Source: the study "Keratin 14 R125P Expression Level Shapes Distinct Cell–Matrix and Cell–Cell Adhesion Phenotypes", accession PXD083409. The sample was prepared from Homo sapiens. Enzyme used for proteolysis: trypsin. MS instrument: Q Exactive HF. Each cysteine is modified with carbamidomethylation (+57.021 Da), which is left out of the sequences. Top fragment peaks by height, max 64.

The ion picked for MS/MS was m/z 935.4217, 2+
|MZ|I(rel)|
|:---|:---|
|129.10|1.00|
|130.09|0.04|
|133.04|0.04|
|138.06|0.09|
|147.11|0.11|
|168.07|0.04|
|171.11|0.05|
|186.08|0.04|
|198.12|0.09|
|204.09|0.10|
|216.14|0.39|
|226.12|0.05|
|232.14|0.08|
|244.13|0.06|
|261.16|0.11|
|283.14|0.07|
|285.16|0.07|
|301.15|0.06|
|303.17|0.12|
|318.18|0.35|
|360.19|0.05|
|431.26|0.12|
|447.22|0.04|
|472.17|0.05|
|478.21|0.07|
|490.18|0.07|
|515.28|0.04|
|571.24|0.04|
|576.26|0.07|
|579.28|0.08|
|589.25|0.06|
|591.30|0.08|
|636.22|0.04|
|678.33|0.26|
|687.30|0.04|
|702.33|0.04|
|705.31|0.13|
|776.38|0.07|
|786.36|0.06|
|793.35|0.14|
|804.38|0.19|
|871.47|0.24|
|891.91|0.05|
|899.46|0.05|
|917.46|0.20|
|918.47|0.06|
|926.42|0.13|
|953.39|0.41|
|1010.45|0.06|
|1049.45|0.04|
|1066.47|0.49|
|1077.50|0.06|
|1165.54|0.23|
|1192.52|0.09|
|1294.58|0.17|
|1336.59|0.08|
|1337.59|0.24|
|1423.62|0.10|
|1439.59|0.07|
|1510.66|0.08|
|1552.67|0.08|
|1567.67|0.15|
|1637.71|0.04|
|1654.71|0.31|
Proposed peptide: SKSGSEEVLCDSCIGNK [0.99]
Monoisotopic mass: 1868.8244 Da
Matched intensity: 79%
Backbone bonds with an ion: 16 of 16
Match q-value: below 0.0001
Protein match: Tripartite motif-containing protein 29 (TRIM29, Q14134)
Precursor neutral mass: 1868.829 Da
Order taken from the database: none
Annotation:
mz,ion
129.10,y1-H2O
130.09,y1-NH3
133.04,C(cam) immonium
147.11,y1
171.11,internal IG
198.12,b2-H2O
216.14,b2
244.13,y2-NH3
261.16,y2
285.16,b3-H2O
301.15,y3-NH3
303.17,b3
318.18,y3
360.19,b4
431.26,y4
447.22,b5
576.26,b6
591.30,y5
678.33,y6
687.30,b7-H2O
705.31,b7
776.38,a8
786.36,b8-H2O
793.35,y7
804.38,b8
891.91,y16²⁺
899.46,b9-H2O
917.46,b9
926.42,prec-H2O²⁺
953.39,y8
1049.45,y9-NH3
1066.47,y9
1077.50,b10
1165.54,y10
1192.52,b11
1294.58,y11
1423.62,y12
1439.59,b13
1510.66,y13
1552.67,b14
1567.67,y14
1654.71,y15